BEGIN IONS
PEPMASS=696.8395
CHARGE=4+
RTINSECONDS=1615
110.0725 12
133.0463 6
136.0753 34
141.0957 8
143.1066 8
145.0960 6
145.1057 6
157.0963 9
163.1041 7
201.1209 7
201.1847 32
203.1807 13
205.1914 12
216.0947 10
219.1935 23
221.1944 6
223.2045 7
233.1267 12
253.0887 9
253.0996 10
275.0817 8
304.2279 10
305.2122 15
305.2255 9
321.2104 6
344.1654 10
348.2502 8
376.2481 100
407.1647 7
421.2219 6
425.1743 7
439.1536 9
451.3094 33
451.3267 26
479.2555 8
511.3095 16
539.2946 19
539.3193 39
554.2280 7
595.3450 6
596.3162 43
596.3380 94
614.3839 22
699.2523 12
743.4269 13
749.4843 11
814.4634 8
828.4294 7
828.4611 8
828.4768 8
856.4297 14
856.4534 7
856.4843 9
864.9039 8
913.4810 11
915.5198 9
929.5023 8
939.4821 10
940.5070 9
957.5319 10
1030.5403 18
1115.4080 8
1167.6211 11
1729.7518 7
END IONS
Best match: (itraq8)-AYGPYTVTNC(cam)GEHDTAEYK(itraq8), 0.99
Elemental formula: C108[13C]14H182N30[15N]2O40S | Calculated mass: 2783.3322 Da | Bond coverage: 10 of 18 | Protein match: Tyrosine-protein phosphatase non-receptor type (PTPN6, A0ABI7YN24) | Residues: 373-391
Matched peaks:
imm(H)	110.0725
imm(Y)	136.0753
internal NC(cam)	275.0817
cleaved tag	305.2122
b1	376.2481
b2	539.3193
b3	596.3380
y2	614.3839
y3	743.4269
y4	814.4634
a5	828.4611
b5	856.4534
y12++	864.9039
y5	915.5198
b6-H2O	939.4821
y6	1030.5403

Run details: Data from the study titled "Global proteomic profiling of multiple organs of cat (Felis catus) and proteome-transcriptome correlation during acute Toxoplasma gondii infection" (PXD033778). Sample organism: Felis catus. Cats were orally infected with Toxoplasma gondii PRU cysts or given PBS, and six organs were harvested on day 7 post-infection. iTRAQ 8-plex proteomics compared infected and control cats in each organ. Recorded for this sample: time: 7 days post-infection. The peptides come from proteins digested with trypsin. The mass spectrometer was TripleTOF 5600.